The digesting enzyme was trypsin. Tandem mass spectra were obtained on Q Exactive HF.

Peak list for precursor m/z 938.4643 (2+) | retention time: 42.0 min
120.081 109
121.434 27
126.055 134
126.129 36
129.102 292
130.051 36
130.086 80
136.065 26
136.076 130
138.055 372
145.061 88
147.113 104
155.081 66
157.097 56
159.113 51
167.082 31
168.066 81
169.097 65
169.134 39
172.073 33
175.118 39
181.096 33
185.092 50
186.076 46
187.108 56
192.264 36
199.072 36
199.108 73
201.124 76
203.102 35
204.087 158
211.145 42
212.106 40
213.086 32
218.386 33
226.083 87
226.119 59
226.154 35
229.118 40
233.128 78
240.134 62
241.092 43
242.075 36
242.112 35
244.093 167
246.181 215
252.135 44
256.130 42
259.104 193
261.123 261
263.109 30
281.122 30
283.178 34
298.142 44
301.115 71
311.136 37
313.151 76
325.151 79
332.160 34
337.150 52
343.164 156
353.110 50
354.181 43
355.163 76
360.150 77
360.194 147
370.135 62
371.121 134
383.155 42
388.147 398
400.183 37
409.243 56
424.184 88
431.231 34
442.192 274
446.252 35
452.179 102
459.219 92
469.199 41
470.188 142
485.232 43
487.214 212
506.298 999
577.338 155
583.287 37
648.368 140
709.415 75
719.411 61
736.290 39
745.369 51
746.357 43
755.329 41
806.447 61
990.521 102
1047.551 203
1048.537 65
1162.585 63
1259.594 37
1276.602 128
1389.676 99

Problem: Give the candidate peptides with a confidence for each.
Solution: {"SGNEVINDGPSSAAAPYVK": 0.90}

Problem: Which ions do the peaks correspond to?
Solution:
129.102 y1-H2O
130.086 y1-NH3
136.076 Imm-Y
145.061 b2
147.113 y1
155.081 internal GP
157.097 internal PS-CO
167.082 internal PS-H2O
169.097 internal AP
172.073 internal GN
185.092 internal PS
201.124 internal EV-CO
226.083 internal NE-H2O
229.118 internal EV
233.128 internal PY-CO
240.134 internal AAP
241.092 b3-H2O
242.075 b3-NH3
242.112 internal GPS
244.093 internal NE
246.181 y2
259.104 b3
261.123 internal PY
301.115 internal GNE
325.151 internal NEV-H2O
332.160 internal APY
343.164 internal NEV
360.150 a4
360.194 internal PYV
370.135 b4-H2O
371.121 b4-NH3
388.147 b4
400.183 internal GNEV
409.243 y3
431.231 internal APYV
459.219 a5
469.199 b5-H2O
470.188 b5-NH3
485.232 internal PSSAAA
487.214 b5
506.298 y4
577.338 y5
648.368 y6
719.411 y7
806.447 y8
990.521 y10
1047.551 y11
1162.585 y12
1259.594 y13-NH3
1276.602 y13
1389.676 y14

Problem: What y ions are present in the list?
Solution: y1, y2, y3, y4, y5, y6, y7, y8, y10, y11, y12, y13 and y14.